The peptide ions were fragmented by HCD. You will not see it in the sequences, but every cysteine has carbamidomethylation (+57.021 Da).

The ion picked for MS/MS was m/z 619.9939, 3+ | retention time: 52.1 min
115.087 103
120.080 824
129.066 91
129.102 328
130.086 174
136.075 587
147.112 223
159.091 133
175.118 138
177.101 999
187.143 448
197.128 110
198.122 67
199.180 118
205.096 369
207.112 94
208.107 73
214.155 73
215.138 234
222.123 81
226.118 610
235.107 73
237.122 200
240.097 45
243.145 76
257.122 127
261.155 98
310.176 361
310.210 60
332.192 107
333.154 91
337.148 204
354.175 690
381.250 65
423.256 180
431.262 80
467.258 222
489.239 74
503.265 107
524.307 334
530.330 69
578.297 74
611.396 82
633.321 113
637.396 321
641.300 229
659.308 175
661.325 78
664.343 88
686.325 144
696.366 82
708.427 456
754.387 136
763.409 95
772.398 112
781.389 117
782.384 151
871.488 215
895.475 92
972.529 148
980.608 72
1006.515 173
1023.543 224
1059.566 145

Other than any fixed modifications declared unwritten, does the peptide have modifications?
None to report.

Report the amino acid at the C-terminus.
Lysine, symbol K.

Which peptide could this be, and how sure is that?
GFQPQQLSTYALTLYK
Certainty: secure
Runners-up: none found

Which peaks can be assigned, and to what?
120.080 is Imm-F, 129.102 is y(1)-H2O, 130.086 is y(1)-NH3, 136.075 is Imm-Y, 147.112 is y(1), 177.101 is a(2), 187.143 is internal LT-CO, 197.128 is internal LT-H2O, 198.122 is internal QP-CO, 205.096 is b(2), 207.112 is internal YA-CO, 215.138 is internal LT, 226.118 is internal QP, 235.107 is internal YA, 257.122 is internal QQ, 310.176 is y(2), 333.154 is b(3), 354.175 is internal QPQ, 423.256 is y(3), 467.258 is internal PQQL, 524.307 is y(4), 637.396 is y(5), 686.325 is b(6), 708.427 is y(6), 763.409 is y(13)²⁺, 781.389 is b(7)-H2O, 782.384 is b(7)-NH3, 871.488 is y(7), 972.529 is y(8), 1059.566 is y(9)

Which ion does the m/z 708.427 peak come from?
That's y(6) at m/z 708.427, in other words the last 6 residues (ALTLYK), charge 1+.

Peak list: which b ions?
b2, b3 and b6.

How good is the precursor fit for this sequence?
We calculate m/z 619.9964, so the error is -4.0 ppm.

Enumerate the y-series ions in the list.
y1, y2, y3, y4, y5, y6, y7, y8, y9 and y13.